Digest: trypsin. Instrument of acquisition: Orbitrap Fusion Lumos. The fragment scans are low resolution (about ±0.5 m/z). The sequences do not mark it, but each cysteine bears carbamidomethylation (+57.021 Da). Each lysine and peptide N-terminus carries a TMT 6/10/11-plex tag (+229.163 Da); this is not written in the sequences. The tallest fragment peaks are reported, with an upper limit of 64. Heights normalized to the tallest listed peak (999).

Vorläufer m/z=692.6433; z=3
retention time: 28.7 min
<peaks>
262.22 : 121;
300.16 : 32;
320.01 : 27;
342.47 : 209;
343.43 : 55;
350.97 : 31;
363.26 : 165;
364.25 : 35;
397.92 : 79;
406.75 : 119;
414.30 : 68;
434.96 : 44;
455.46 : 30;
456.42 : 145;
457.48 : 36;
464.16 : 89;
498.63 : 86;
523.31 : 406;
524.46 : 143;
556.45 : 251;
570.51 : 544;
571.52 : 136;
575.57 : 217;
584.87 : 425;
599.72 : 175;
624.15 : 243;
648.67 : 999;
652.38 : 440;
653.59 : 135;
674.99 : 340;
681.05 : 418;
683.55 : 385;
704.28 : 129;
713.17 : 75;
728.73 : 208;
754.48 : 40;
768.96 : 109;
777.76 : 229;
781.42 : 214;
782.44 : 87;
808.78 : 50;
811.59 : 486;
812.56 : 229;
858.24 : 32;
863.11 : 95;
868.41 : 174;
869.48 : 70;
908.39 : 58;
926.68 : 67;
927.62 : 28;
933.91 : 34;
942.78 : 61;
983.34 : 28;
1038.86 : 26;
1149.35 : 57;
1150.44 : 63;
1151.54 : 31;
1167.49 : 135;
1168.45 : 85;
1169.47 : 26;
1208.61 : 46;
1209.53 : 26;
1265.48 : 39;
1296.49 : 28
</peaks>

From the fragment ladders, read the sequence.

Precursor m/z = 692.6433, charge = 3+, neutral mass = 2074.908 Da.

y-ion series, C-terminus onward, starting at 19.018 (water plus a proton):
y2 262.22: +243.20 = a gap, perhaps D + Q, or E + N, or G + W, or R + S
y3 363.26: +101.04 = T
y4 523.31: +160.05 = C(+57.02)
y5 652.38: +129.07 = E
y6 781.42: +129.04 = E
y7 868.41: +86.99 = S
y8 983.34: +114.93 = D
y(n) 1150.44: +167.10 = a stretch that the mass alone does not identify
y(n) 1265.48: +115.04 = D
Interval from the last y ion to the full peptide (MH+): 810.44 = a stretch that the mass alone does not identify

b-ion ladder, read starting at the N-terminus, from a single proton (1.007):
b2 456.42: +455.41 = a gap, perhaps E + P, or L/I + L/I, after taking off the terminal +229.16
b3 570.51: +114.09 = N
b4 683.55: +113.04 = L/I
b5 811.59: +128.04 = Q
b6 926.68: +115.09 = D
b(n) 1208.61: +281.93 = a stretch that the mass alone does not identify

That gives [gap 455.41]NLQD[gap 167.10]DSEECT[gap 243.20]; these steps do not settle the rest. Leu and Ile weigh the same, so both are written L.

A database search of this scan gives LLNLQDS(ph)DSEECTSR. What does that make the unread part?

(tmt)-LL accounts for the 455.41 gap (calc. 455.331).
S(ph) accounts for the 167.10 gap (calc. 166.998).
SR accounts for the 243.20 gap (calc. 243.133).
Whole peptide: calculated 2074.908 Da, measured 2074.908.

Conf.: very high
Identified fragments: 262.22 y2; 363.26 y3; 523.31 y4; 652.38 y5; 781.42 y6; 868.41 y7; 434.96 y7(2+); 983.34 y8; 1150.44 y9; 575.57 y9(2+); 1265.48 y10; 456.42 b2; 570.51 b3; 683.55 b4; 342.47 b4(2+); 811.59 b5; 926.68 b6; 1208.61 b8; 648.67 b9(2+); 777.76 b11(2+); 1167.49 y10-98; 498.63 b7-98(2+); 599.72 b9-98(2+); 728.73 b11-98(2+); 364.25 y3 13C; 457.48 b2 13C; 524.46 y4 13C; 571.52 b3 13C; 782.44 y6 13C; 812.56 b5 13C; 869.48 y7 13C; 927.62 b6 13C; 1151.54 y9 13C; 1168.45 y10-98 13C; 1209.53 b8 13C